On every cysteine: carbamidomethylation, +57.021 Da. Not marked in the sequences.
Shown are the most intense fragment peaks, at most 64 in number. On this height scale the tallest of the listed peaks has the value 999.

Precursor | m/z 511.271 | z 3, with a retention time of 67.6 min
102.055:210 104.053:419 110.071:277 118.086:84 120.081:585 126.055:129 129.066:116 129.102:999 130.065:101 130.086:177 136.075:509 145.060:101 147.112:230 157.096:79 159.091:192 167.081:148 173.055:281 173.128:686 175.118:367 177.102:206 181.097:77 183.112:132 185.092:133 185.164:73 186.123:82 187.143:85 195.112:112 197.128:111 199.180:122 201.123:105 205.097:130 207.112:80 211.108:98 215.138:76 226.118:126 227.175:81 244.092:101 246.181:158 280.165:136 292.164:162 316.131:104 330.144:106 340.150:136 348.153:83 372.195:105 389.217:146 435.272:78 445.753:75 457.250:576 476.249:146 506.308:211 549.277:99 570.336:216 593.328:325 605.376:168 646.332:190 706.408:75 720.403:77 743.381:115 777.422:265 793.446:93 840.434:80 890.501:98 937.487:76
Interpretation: GFVPPPPPPPYGPGR - 0.90
Mods: none
Formula: C75H106N18O17
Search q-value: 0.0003
From protein: Submaxillary gland androgen-regulated protein 3B (SMR3B, P02814)
Location: 44-58
Neutral mass: 1530.791 Da
Fragment annotation: 120.081 is imm F, 136.075 is imm Y, 175.118 is y1, 177.102 is a2, 205.097 is b2, 292.164 is PPP internal, 372.195 is y7²⁺, 389.217 is PPPP internal, 549.277 is y5, 646.332 is y6, 743.381 is y7, 840.434 is y8, 937.487 is y9

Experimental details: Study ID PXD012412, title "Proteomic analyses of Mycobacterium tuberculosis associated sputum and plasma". The study's record names Mycobacterium tuberculosis and Homo sapiens. Conditions of this sample: extract: FASP tryptic digest. Cleavage enzyme: trypsin. Mass spectrometer Q Exactive, fragmentation HCD.